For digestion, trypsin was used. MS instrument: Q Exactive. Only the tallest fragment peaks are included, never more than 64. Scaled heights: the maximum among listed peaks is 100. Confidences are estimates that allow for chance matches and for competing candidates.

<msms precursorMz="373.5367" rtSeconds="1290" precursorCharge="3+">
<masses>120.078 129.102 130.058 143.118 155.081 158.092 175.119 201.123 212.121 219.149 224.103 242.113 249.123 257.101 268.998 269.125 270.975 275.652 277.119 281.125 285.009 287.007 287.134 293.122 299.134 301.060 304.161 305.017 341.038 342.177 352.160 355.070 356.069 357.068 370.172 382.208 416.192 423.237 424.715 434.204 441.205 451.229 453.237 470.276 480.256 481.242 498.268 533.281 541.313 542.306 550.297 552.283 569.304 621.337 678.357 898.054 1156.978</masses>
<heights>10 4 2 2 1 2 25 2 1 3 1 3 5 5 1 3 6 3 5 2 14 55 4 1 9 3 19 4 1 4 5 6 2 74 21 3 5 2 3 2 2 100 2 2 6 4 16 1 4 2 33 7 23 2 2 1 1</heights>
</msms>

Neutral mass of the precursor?
M = (m/z − 1.00728) × 3 = 1117.588 Da.

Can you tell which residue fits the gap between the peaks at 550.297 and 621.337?
They sit 71.040 apart, and that matches alanine (A) (residue mass 71.037).

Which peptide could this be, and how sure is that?
KAPGSGAVFER - 99%

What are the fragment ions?
451.229: y3
550.297: y4
175.119: y1
569.304: b7
370.172: int(PGSGA)
304.161: y2
498.268: b6
120.078: imm F
299.134: int(PGSG)
552.283: b7-NH3
480.256: b6-H2O
277.119: int(FE)
249.123: int(FE-CO)
541.313: a7
287.134: y2-NH3
481.242: b6-NH3
242.113: int(PGS)
275.652: y4++
423.237: b5-H2O
621.337: y5
434.204: y3-NH3
158.092: y1-NH3
470.276: a6
678.357: y6
155.081: int(PG)
224.103: int(PGS-H2O)
212.121: b5-H2O++

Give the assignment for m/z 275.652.
That's y4++ at m/z 275.652, in other words the last 4 residues (VFER), charge 2+.

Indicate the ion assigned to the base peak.
The ion at m/z 451.229 is y3, corresponding to the last 3 residues (FER), charge 1+.

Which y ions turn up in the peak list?
y1, y2, y3, y4, y5 and y6.

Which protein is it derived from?
Centrosomal protein of 85 kDa (CEP85, Q6P2H3, Homo sapiens), residues 227 to 237 (other genes whose proteins hold it: 1).